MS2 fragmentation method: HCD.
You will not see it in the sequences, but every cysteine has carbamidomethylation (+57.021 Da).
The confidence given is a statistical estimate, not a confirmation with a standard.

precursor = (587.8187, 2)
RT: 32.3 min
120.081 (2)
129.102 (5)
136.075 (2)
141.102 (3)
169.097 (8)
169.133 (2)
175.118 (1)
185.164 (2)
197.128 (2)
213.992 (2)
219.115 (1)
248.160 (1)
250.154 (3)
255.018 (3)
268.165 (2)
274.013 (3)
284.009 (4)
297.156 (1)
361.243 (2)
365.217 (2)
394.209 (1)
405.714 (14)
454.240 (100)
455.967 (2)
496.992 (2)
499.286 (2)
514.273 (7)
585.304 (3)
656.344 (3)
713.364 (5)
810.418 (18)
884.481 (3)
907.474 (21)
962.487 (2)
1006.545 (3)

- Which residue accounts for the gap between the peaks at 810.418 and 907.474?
  The separation is 97.056, consistent with proline (P) at residue mass 97.053.

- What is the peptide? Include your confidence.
  APVPPGAAPANGR
Certainty: near certain
Next best: none close

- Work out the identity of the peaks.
  141.102 = a2; 169.097 = b2; 169.133 = internal PV-28; 175.118 = y1; 197.128 = internal PV; 250.154 = b3-18; 268.165 = b3; 297.156 = internal PGAA; 365.217 = b4; 394.209 = internal PPGAA; 405.714 = y9^2+; 454.240 = y10^2+; 514.273 = y5; 585.304 = y6; 656.344 = y7; 713.364 = y8; 810.418 = y9; 907.474 = y10; 1006.545 = y11

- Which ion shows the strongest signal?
  The ion y10^2+ gives the peak at m/z 454.240; it corresponds to the last 10 residues (PPGAAPANGR), charge 2+.

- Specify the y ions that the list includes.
  y1, y5, y6, y7, y8, y9, y10 and y11.